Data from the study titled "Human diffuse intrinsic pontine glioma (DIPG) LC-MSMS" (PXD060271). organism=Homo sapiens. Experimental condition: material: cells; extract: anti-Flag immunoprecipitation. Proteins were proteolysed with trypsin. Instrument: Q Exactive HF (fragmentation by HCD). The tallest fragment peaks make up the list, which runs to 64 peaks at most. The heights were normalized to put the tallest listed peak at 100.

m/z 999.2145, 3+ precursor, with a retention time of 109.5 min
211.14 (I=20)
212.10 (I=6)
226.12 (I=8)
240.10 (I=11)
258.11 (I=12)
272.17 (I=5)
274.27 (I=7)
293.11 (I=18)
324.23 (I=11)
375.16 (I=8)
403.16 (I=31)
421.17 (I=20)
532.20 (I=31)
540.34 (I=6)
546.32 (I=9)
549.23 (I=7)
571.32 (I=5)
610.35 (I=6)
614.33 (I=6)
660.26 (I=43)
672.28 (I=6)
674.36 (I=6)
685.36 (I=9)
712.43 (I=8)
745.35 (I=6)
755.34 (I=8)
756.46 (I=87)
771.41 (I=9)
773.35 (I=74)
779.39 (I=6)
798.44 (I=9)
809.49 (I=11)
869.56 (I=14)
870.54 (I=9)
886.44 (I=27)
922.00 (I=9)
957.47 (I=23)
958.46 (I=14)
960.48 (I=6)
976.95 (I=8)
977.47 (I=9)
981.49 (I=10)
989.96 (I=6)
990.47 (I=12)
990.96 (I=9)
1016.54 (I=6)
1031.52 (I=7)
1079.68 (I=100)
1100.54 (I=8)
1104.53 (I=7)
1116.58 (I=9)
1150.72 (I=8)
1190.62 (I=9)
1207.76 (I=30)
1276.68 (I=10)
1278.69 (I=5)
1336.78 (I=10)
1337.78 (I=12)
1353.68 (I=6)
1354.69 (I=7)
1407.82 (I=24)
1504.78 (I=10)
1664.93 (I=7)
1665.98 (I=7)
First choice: no confident match